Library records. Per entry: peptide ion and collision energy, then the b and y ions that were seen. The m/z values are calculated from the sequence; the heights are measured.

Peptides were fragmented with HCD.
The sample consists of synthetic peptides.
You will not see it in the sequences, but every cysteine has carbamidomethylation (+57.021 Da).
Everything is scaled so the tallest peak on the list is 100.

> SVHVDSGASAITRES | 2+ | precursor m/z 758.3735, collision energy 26
187.108 : 0.97 = b2
324.167 : 37.62 = b3
391.194 : 2.05 = y3
423.235 : 19.95 = b4
492.241 : 5.21 = y4
538.262 : 10.41 = b5
605.325 : 3.39 = y5
625.294 : 6.16 = b6
641.331 : 4.43 = b13++
665.323 : 100.00 = y13++
676.362 : 3.88 = y6
682.315 : 1.76 = b7
705.852 : 11.94 = b14++
714.857 : 3.34 = y14++
753.353 : 4.70 = b8
763.394 : 7.04 = y7
834.432 : 3.70 = y8
840.385 : 1.31 = b9
891.453 : 9.78 = y9
911.422 : 1.47 = b10
978.485 : 14.17 = y10
1024.506 : 4.21 = b11
1093.512 : 43.07 = y11
1125.553 : 0.97 = b12
1192.580 : 25.20 = y12
1329.639 : 3.11 = y13

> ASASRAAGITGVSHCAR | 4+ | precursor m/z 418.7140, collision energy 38
159.076 : 27.10 = b2
175.119 : 30.88 = y1
246.156 : 15.28 = y2
272.126 : 35.42 = y4++
315.642 : 27.42 = y5++
393.687 : 6.58 = y7++
406.187 : 57.52 = y3
444.211 : 6.81 = y8++
473.247 : 4.83 = b5
543.246 : 42.41 = y4
630.278 : 100.00 = y5
672.342 : 10.72 = b8
729.346 : 13.87 = y6
785.426 : 20.20 = b9
786.368 : 35.47 = y7
887.415 : 21.18 = y8

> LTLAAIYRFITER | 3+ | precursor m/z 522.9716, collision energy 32
175.119 : 9.56 = y1
215.139 : 15.34 = b2
328.223 : 0.68 = b3
399.260 : 0.86 = b4
405.209 : 1.66 = y3
492.767 : 2.81 = y7++
518.293 : 0.94 = y4
549.309 : 7.15 = y8++
584.827 : 26.66 = y9++
620.346 : 51.17 = y10++
665.362 : 2.35 = y5
676.888 : 100.00 = y11++
727.412 : 54.49 = y12++

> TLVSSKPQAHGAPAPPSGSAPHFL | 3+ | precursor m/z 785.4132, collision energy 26
215.139 : 69.87 = b2
314.207 : 21.13 = b3
401.239 : 6.51 = b4
416.229 : 7.90 = y3
505.259 : 100.00 = y10++
513.282 : 35.23 = y4
525.291 : 14.16 = b10++
553.801 : 27.71 = b11++
584.319 : 7.57 = y5
589.320 : 88.92 = b12++
673.365 : 61.62 = b14++
728.373 : 6.11 = y7
869.937 : 40.77 = y18++
912.457 : 23.46 = y9
921.479 : 25.76 = b20++
933.984 : 8.20 = y19++
977.500 : 14.17 = y20++
1009.510 : 78.37 = y10
1021.016 : 57.32 = y21++
1049.574 : 6.25 = b10
1070.550 : 41.70 = y22++
1106.595 : 5.87 = b11
1177.600 : 79.59 = y12
1305.659 : 5.87 = y14
1345.722 : 21.66 = b14

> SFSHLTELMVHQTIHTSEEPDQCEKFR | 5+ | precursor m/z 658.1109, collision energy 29
175.119 : 24.00 = y1
225.645 : 2.86 = y3++
235.108 : 25.56 = b2
322.140 : 5.26 = b3
322.187 : 19.25 = y2
370.181 : 13.71 = y5++
401.690 : 6.31 = b7++
434.211 : 49.49 = y6++
450.282 : 18.73 = y3
458.232 : 8.29 = b8++
459.199 : 19.62 = b4
491.724 : 5.12 = y7++
509.224 : 3.49 = y12+++
523.752 : 5.53 = b9++
540.251 : 100.00 = y8++
554.911 : 12.52 = y13+++
572.283 : 23.23 = b5
573.287 : 16.17 = b10++
579.325 : 28.69 = y4
587.963 : 24.01 = b15+++
604.772 : 16.09 = y9++
621.645 : 12.95 = b16+++
626.288 : 12.25 = y15+++
641.816 : 9.57 = b11++
668.974 : 19.56 = y16+++
669.293 : 30.37 = y10++
673.330 : 10.28 = b6
693.670 : 6.77 = b18+++
705.845 : 6.52 = b12++
712.809 : 41.24 = y11++
714.660 : 61.43 = y17+++
736.685 : 25.34 = b19+++
739.356 : 33.30 = y5
756.369 : 17.91 = b13++
763.333 : 36.60 = y12++
791.363 : 18.08 = y19+++
802.373 : 36.16 = b7
807.378 : 28.91 = b21+++
812.911 : 11.13 = b14++
831.862 : 9.95 = y13++
867.414 : 19.84 = y6
881.441 : 6.56 = b15++
905.755 : 8.14 = y22+++
915.457 : 35.45 = b8
943.450 : 9.83 = y23+++
1046.498 : 16.81 = b9
1079.494 : 24.87 = y8
1104.523 : 5.70 = b19++
1145.566 : 8.06 = b10

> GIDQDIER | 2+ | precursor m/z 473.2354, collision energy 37
171.113 : 25.12 = b2
175.119 : 47.09 = y1
304.162 : 19.53 = y2
417.246 : 56.64 = y3
532.273 : 41.26 = y4
642.309 : 6.88 = b6
660.331 : 46.36 = y5
775.358 : 100.00 = y6

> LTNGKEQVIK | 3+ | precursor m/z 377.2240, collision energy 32
147.113 : 100.00 = y1
215.139 : 17.00 = b2
244.166 : 1.96 = y4++
260.197 : 36.60 = y2
359.265 : 9.42 = y3
372.734 : 3.46 = y6++
386.203 : 3.43 = b4
401.245 : 25.95 = y7++
458.267 : 22.19 = y8++
487.324 : 13.39 = y4
508.790 : 16.28 = y9++
514.298 : 7.03 = b5
616.366 : 52.29 = y5
744.461 : 9.56 = y6
801.483 : 38.48 = y7
870.468 : 2.59 = b8
915.526 : 2.88 = y8

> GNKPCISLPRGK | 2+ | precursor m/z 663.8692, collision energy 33
147.113 : 3.81 = y1
172.072 : 2.14 = b2
204.134 : 0.74 = y2
300.167 : 2.54 = b3
360.235 : 0.88 = y3
397.219 : 2.25 = b4
457.288 : 12.73 = y4
465.763 : 2.04 = y8++
514.289 : 21.13 = y9++
557.250 : 0.52 = b5
562.306 : 1.04 = b10++
578.337 : 17.93 = y10++
635.358 : 0.80 = y11++
657.404 : 18.07 = y6
670.334 : 2.13 = b6
770.488 : 8.65 = y7
870.450 : 1.63 = b8
930.519 : 11.49 = y8
1027.572 : 100.00 = y9
1155.667 : 0.98 = y10